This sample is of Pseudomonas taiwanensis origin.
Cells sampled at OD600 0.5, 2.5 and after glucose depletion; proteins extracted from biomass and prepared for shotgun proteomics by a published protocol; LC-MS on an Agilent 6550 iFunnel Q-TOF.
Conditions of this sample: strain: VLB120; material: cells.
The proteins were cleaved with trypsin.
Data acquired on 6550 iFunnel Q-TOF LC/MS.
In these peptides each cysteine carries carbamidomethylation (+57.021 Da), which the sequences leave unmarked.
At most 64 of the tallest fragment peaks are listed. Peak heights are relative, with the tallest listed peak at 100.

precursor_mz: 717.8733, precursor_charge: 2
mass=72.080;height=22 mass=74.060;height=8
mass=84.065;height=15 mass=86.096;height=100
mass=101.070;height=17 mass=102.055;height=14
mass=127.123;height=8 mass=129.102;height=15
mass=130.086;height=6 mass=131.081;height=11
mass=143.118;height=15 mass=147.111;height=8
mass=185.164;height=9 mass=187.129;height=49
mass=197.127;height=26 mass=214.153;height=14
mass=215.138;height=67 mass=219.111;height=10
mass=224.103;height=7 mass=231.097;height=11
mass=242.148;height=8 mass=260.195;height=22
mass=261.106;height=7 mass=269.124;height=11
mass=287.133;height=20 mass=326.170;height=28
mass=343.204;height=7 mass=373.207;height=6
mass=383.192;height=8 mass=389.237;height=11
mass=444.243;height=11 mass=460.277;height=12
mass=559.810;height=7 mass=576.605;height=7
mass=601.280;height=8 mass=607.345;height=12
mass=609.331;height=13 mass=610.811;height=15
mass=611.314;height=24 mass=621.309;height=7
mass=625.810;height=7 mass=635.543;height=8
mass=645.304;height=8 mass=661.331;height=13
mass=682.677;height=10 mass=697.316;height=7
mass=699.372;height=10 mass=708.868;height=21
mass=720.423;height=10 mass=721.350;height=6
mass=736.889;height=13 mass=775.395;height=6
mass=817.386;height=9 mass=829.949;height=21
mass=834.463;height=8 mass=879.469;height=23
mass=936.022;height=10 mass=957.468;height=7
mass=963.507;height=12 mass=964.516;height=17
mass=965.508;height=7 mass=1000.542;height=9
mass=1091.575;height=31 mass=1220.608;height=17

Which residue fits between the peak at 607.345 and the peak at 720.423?
The step is 113.078; leucine or isoleucine (L/I) has residue mass 113.084 and matches it.

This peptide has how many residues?
Its length is 13 residues.

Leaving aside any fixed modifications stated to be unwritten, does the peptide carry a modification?
No modification to report.

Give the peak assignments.
y1+ +K (147.111), y2+ +L (260.195), y3+ +E (389.237), y4+ +A (460.277), y5+ +F (607.345), y6+ +L (720.423), y7+ +N (834.463), y8+ +E (963.507), y10+ +GA (1091.575), y11+ +E (1220.608), y11++ (610.811), y12++ +T (661.331), b2+ +LT (215.138), b6+ (601.280), y1-H2O+ (129.102), y1-NH3+ (130.086), b2-H2O+ (197.127), b3-H2O+ (326.170), b4-H2O+ (383.192), b7-H2O+ (697.316), b9-H2O+ (957.468), prec-H2O++ (708.868), internal-FA (219.111), internal-TE (231.097), immonium T (74.060), immonium L/I (86.096), immonium E (102.055)

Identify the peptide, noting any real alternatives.
LTEGAENLFAELK
How sure: 0.99
Alternatives: none

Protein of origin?
Phosphoserine phosphatase (serB, A0ABR6V2M9), residues 262 to 274.

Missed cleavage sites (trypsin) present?
No.

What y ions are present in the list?
y1, y2, y3, y4, y5, y6, y7, y8, y10, y11 and y12.

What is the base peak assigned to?
At m/z 86.096 the ion is immonium L/I, which denotes the immonium ion of leucine or isoleucine.